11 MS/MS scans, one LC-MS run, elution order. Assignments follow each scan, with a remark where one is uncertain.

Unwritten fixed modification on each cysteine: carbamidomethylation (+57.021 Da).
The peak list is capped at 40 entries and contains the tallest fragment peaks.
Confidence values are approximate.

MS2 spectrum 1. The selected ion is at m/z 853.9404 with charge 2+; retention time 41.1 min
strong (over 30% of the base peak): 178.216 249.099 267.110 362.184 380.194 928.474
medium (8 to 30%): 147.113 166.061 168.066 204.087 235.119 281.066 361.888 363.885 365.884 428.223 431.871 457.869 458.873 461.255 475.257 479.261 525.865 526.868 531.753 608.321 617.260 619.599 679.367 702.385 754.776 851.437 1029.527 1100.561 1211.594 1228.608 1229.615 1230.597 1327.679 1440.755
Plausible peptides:
1) EHLVQATPENLQEAK (secure, 99%)
Labelled peaks: 147.113 (y1) | 249.099 (b2-H2O) | 267.110 (b2) | 362.184 (b3-H2O) | 380.194 (b3) | 461.255 (b4-H2O) | 475.257 (y4) | 479.261 (b4) | 702.385 (y6) | 928.474 (y8) | 1029.527 (y9) | 1100.561 (y10) | 1211.594 (y11-NH3) | 1228.608 (y11) | 1229.615 (y11 isotope) | 1327.679 (y12) | 1440.755 (y13)

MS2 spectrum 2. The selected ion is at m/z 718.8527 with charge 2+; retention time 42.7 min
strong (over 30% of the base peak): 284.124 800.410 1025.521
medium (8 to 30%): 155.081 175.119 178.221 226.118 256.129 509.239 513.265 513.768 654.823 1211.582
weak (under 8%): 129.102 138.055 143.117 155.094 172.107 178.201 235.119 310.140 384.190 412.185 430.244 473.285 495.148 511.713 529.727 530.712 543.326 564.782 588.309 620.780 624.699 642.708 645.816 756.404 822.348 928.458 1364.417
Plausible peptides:
1) GAPGEPQPCLTGPR (secure, 99%)
Labelled peaks: 155.081 (PG internal) | 175.119 (y1) | 226.118 (b3) | 256.129 (TGP internal) | 284.124 (PGE internal) | 384.190 (a5) | 412.185 (b5) | 430.244 (y4) | 509.239 (b6) | 513.265 (y9^2+) | 513.768 (y9^2+ isotope) | 543.326 (y5) | 645.816 (y12-H2O^2+) | 654.823 (y12^2+) | 800.410 (y7) | 928.458 (y8) | 1025.521 (y9) | 1211.582 (y11)

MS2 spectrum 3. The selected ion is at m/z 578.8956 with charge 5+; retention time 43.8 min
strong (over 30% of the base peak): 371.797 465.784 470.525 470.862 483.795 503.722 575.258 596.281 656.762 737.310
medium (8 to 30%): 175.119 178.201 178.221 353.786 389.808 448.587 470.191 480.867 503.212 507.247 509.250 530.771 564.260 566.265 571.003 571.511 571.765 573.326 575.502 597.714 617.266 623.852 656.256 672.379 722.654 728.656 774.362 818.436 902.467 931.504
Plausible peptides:
1) YRCHPGYKPTTDAPTTLICQKNLR (probable, 90%)
Labelled peaks: 175.119 (y1) | 448.587 (y11^3+) | 571.765 (b9-NH3^2+) | 573.326 (y9^2+) | 617.266 (b4) | 623.852 (y10^2+) | 672.379 (y11^2+) | 774.362 (b13^2+) | 818.436 (y6) | 931.504 (y7)

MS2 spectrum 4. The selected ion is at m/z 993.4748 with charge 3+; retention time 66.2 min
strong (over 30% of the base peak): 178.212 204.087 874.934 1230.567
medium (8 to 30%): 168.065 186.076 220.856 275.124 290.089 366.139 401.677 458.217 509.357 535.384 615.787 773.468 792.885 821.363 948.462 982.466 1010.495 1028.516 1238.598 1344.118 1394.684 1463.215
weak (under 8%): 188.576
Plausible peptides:
1) HHQGPMNLLSDPEQGVEVTGQYEREK (probable, 90%)
Labelled peaks: 275.124 (b2) | 401.677 (b7^2+) | 458.217 (b8^2+) | 615.787 (b11^2+) | 821.363 (b15^2+) | 874.934 (y15^2+) | 1010.495 (y8) | 1028.516 (b9) | 1230.567 (b11) | 1238.598 (y10) | 1344.118 (y24-NH3^2+) | 1394.684 (y12)

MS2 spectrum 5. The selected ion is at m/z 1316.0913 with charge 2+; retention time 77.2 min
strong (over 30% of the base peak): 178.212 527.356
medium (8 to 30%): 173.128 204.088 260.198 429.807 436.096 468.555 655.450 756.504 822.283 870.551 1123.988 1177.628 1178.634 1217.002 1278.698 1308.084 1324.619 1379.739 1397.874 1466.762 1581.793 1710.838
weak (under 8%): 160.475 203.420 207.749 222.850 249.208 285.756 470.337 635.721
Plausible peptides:
1) SLGECCDVEDSTTCFNTKGPLLK (secure, 99%)
Labelled peaks: 173.128 (a2) | 260.198 (y2) | 436.096 (CCD internal) | 470.337 (y4) | 527.356 (y5) | 655.450 (y6) | 756.504 (y7) | 822.283 (b7) | 870.551 (y8) | 1177.628 (y10) | 1178.634 (y10 isotope) | 1278.698 (y11) | 1379.739 (y12) | 1466.762 (y13) | 1581.793 (y14) | 1710.838 (y15)

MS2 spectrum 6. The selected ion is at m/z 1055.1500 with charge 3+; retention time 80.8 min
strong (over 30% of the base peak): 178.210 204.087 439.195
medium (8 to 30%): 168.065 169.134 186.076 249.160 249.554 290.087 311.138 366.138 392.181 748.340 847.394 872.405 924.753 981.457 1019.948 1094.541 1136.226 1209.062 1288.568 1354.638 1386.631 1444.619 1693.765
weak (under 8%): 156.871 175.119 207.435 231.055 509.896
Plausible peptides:
1) IYDPVCGTDGKTYPNECVLCFENQKR (probable, 90%)
Labelled peaks: 175.119 (y1) | 249.160 (a2) | 392.181 (b3) | 748.340 (b6) | 847.394 (y13^2+) | 924.753 (y23^3+) | 981.457 (y7) | 1094.541 (y8) | 1288.568 (y21^2+) | 1386.631 (y23^2+) | 1693.765 (y13)

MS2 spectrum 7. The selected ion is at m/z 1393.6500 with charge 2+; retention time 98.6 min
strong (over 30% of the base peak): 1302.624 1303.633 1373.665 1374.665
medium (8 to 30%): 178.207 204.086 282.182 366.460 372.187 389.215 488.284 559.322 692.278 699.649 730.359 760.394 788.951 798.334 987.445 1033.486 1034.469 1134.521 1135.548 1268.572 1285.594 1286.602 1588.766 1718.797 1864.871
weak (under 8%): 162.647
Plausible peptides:
1) LVSVTCDFFESQAPATGSENSAVNQK (probable, 90%)
Labelled peaks: 282.182 (b3-H2O) | 372.187 (y3-NH3) | 389.215 (y3) | 488.284 (y4) | 559.322 (y5) | 760.394 (y7) | 1033.486 (y10) | 1134.521 (y11) | 1285.594 (b11) | 1286.602 (b11 isotope) | 1302.624 (y13) | 1303.633 (y13 isotope) | 1373.665 (y14) | 1374.665 (y14 isotope) | 1588.766 (y16) | 1864.871 (y18)

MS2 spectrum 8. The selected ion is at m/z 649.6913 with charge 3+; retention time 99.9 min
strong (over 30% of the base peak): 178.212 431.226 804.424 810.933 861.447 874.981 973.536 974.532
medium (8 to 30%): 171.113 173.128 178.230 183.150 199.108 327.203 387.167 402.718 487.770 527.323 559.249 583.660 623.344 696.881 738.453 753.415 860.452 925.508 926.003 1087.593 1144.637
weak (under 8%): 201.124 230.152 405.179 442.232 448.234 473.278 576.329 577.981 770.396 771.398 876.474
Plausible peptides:
1) SLPSAALYGIPEISSTGKR (uncertain, 60%)
Labelled peaks: 173.128 (a2) | 201.124 (b2) | 487.770 (y9^2+) | 860.452 (b9) | 973.536 (b10) | 974.532 (y9) | 1144.637 (y11)

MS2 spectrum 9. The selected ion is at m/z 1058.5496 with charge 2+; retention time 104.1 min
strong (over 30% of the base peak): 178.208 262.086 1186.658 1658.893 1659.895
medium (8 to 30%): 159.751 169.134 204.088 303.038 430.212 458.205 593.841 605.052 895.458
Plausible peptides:
1) M[Oxidation]NPVPDLFPPNFKSQLQK (uncertain, 60%)
Labelled peaks: 262.086 (b2) | 430.212 (a4) | 458.205 (b4) | 593.841 (y10^2+) | 1186.658 (y10) | 1658.893 (y14) | 1659.895 (y14 isotope)

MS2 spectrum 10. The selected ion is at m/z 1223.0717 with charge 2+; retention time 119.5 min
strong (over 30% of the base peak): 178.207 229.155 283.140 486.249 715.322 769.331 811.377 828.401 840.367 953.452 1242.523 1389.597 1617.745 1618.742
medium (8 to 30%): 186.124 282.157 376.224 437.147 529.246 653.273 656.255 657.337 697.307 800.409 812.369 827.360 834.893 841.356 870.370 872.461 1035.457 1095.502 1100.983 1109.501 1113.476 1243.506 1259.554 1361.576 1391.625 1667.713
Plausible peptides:
1) NGKWNDIPCSSSHLALCEFPI (probable, 90%)
Labelled peaks: 186.124 (GK internal) | 229.155 (y2) | 282.157 (b3-H2O) | 283.140 (b3-NH3) | 376.224 (y3) | 437.147 (CEF internal) | 486.249 (b4) | 529.246 (WNDI internal) | 697.307 (b6-H2O) | 715.322 (b6) | 800.409 (a7) | 811.377 (b7-NH3) | 828.401 (b7) | 1035.457 (b18^2+) | 1242.523 (b11-NH3) | 1259.554 (b11) | 1617.745 (y14) | 1618.742 (y14 isotope)

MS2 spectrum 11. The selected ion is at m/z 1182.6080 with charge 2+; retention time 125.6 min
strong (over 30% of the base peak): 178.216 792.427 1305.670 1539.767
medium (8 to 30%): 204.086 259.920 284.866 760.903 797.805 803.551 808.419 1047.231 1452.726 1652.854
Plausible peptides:
1) LEGGLNQLSFPLSSEPIQGSYK (uncertain, 60%)
Labelled peaks: 792.427 (y7) | 808.419 (b8-NH3) | 1305.670 (y12) | 1452.726 (y13) | 1539.767 (y14) | 1652.854 (y15)

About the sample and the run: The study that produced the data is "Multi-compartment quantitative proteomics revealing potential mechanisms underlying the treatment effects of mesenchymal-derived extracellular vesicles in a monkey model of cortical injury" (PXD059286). The sample material stems from Macaca mulatta. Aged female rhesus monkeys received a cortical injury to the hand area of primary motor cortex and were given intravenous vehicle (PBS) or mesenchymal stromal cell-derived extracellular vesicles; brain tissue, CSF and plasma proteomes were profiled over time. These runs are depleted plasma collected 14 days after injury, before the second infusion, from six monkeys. Sample conditions: material: depleted plasma; health: cortical injury of primary motor cortex; time: 14 days after injury (before second infusion). Proteolysis: trypsin. Data were collected with HCD fragmentation on Orbitrap Fusion Lumos.